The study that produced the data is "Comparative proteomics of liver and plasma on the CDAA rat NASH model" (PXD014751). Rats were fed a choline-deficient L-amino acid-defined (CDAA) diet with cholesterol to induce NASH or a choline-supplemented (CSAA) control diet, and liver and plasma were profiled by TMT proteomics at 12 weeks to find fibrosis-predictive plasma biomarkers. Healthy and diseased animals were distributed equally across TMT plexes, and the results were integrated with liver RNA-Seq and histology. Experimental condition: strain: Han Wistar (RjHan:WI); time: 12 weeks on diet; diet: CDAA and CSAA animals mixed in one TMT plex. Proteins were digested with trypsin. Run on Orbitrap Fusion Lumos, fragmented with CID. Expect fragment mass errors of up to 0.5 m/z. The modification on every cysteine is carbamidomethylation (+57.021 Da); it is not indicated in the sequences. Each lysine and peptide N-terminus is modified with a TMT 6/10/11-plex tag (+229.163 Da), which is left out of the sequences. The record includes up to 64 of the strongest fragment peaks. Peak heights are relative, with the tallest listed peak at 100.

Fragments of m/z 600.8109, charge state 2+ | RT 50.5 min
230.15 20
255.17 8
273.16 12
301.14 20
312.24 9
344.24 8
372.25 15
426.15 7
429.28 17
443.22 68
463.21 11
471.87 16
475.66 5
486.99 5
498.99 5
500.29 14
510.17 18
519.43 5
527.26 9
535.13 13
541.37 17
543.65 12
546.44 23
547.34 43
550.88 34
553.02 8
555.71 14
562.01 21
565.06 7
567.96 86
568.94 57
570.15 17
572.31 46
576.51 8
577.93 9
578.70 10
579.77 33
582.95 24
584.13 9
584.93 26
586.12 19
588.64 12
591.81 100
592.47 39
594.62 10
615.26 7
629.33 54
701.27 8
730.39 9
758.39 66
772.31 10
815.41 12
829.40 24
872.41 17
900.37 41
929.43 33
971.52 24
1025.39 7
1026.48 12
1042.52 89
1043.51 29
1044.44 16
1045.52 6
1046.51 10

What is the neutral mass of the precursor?
That works out to 1199.607 Da: (m/z − 1.00728) × 2.

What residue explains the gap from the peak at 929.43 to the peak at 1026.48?
It works out to 97.05, which fits proline (P) (residue mass 97.05).

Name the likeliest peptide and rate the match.
AAGAEEGGGPR
Confidence in the match: 99%

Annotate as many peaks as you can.
255.17: y2-NH3; 273.16: a1; 301.14: b1; 344.24: a2; 372.25: b2; 426.15: y5-NH3; 429.28: b3; 443.22: y5; 500.29: b4; 572.31: y6; 591.81: precursor-H2O++; 629.33: b5; 701.27: y7; 730.39: a6; 758.39: b6; 772.31: y8; 815.41: b7; 829.40: y9; 872.41: b8; 900.37: y10; 929.43: b9; 1026.48: b10